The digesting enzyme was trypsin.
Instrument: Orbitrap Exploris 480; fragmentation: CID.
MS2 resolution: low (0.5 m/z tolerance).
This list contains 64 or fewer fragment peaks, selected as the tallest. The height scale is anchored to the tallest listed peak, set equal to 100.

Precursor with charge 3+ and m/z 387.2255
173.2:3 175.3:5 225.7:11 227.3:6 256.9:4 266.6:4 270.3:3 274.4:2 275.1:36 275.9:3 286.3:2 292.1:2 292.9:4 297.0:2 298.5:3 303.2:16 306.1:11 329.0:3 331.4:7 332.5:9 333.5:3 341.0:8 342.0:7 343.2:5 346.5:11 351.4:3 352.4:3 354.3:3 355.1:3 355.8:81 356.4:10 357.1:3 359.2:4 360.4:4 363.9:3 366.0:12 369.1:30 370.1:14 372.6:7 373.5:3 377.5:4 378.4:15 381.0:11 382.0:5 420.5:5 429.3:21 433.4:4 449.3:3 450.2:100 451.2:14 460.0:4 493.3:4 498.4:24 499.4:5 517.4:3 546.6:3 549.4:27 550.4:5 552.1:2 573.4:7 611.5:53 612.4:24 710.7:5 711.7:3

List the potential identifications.
RIIDIVM[Oxidation]QR (99%)

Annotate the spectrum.
225.7 → y3++
275.1 → y4++
303.2 → y2
306.1 → b5++
355.8 → b6++
429.3 → b7++
450.2 → y3
451.2 → y3 M+1
498.4 → b4
499.4 → b4 M+1
549.4 → y4
550.4 → y4 M+1
611.5 → b5
612.4 → b5 M+1